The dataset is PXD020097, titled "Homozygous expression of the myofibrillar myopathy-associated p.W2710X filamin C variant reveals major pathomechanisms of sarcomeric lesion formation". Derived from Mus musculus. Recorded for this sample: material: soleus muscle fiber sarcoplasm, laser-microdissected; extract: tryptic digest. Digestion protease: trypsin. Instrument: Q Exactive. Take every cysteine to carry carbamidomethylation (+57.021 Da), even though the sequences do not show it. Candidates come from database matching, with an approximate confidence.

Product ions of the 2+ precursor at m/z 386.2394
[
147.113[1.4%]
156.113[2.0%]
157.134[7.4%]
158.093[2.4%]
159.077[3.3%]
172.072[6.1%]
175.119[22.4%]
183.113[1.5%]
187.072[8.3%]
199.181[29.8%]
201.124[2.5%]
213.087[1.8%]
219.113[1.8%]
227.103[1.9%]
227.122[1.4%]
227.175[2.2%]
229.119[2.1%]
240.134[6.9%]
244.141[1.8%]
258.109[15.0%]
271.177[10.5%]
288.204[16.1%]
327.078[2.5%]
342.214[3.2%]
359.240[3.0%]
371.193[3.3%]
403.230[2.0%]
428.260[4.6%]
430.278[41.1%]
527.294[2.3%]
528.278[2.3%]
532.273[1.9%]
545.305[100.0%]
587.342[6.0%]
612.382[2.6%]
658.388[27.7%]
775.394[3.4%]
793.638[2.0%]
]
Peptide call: IIDAALR 99%
Modifications: none
Chemical formula: C34H62N10O10
Mass error: -1.0 ppm
Intensity explained: 83%
From protein: Cytochrome c oxidase subunit 5A, mitochondrial (Cox5a, P12787)
Protein's organism: Mus musculus
Precursor neutral mass: 770.464 Da
Fragment annotation:
[
147.113[1.4%] (?)
156.113[2.0%] (?)
157.134[7.4%] (?)
158.093[2.4%] (y1-NH3)
159.077[3.3%] (internal DA-CO)
172.072[6.1%] (?)
175.119[22.4%] (y1)
183.113[1.5%] (?)
187.072[8.3%] (internal DA)
199.181[29.8%] (a2)
201.124[2.5%] (internal ID-CO)
213.087[1.8%] (?)
219.113[1.8%] (?)
227.103[1.9%] (?)
227.122[1.4%] (?)
227.175[2.2%] (b2)
229.119[2.1%] (internal ID)
240.134[6.9%] (?)
244.141[1.8%] (?)
258.109[15.0%] (internal DAA)
271.177[10.5%] (y2-NH3)
288.204[16.1%] (y2)
327.078[2.5%] (?)
342.214[3.2%] (y3-NH3)
359.240[3.0%] (y3)
371.193[3.3%] (internal IDAA)
403.230[2.0%] (?)
428.260[4.6%] (?)
430.278[41.1%] (y4)
527.294[2.3%] (y5-H2O)
528.278[2.3%] (y5-NH3)
532.273[1.9%] (?)
545.305[100.0%] (y5)
587.342[6.0%] (?)
612.382[2.6%] (?)
658.388[27.7%] (y6)
775.394[3.4%] (?)
793.638[2.0%] (?)
]